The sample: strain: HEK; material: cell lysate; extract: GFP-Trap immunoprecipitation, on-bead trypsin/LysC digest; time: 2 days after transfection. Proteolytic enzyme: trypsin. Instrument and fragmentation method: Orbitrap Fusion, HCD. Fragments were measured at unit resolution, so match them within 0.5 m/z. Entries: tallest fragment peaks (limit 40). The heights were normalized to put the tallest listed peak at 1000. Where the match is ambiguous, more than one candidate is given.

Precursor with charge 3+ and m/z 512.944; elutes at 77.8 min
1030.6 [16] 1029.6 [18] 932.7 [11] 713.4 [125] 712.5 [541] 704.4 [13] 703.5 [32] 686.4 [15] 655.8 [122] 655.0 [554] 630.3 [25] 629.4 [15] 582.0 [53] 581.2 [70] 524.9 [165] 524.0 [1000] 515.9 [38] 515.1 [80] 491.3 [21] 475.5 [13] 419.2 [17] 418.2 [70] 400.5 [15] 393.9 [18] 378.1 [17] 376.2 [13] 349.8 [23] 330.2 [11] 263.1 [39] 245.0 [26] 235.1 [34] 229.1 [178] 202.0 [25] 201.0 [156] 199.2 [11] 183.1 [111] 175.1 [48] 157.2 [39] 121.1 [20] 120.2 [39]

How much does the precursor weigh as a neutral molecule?
Result 1535.810 Da; calc: (m/z − 1.00728) × 3.

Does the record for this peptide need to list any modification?
No modification to report.

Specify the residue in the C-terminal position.
R (arginine).

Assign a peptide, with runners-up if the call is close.
LDFDPYRVLGVSR (confidence 99%)

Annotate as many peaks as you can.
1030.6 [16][?] 1029.6 [18][?] 932.7 [11][?] 713.4 [125][?] 712.5 [541][y12 2+] 704.4 [13][?] 703.5 [32][y12-H2O 2+] 686.4 [15][?] 655.8 [122][?] 655.0 [554][y11 2+] 630.3 [25][y6] 629.4 [15][?] 582.0 [53][?] 581.2 [70][y10 2+] 524.9 [165][?] 524.0 [1000][y9 2+] 515.9 [38][?] 515.1 [80][y9-H2O 2+] 491.3 [21][b4] 475.5 [13][?] 419.2 [17][y4 isotope] 418.2 [70][y4] 400.5 [15][?] 393.9 [18][?] 378.1 [17][?] 376.2 [13][?] 349.8 [23][y9 3+] 330.2 [11][?] 263.1 [39][y7 3+] 245.0 [26][y2-NH3] 235.1 [34][?] 229.1 [178][b2] 202.0 [25][?] 201.0 [156][a2] 199.2 [11][?] 183.1 [111][?] 175.1 [48][y1] 157.2 [39][y1-H2O] 121.1 [20][?] 120.2 [39][immonium F]

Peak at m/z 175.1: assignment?
The peak at m/z 175.1 is the ion y1, which here means the last residue (R), charge 1+.

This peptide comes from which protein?
DnaJ homolog subfamily C member 16 (DNAJC16, Q9Y2G8), residues 26 to 38.

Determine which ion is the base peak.
m/z 524.0 corresponds to y9 2+, i.e. the last 9 residues (PYRVLGVSR), charge 2+.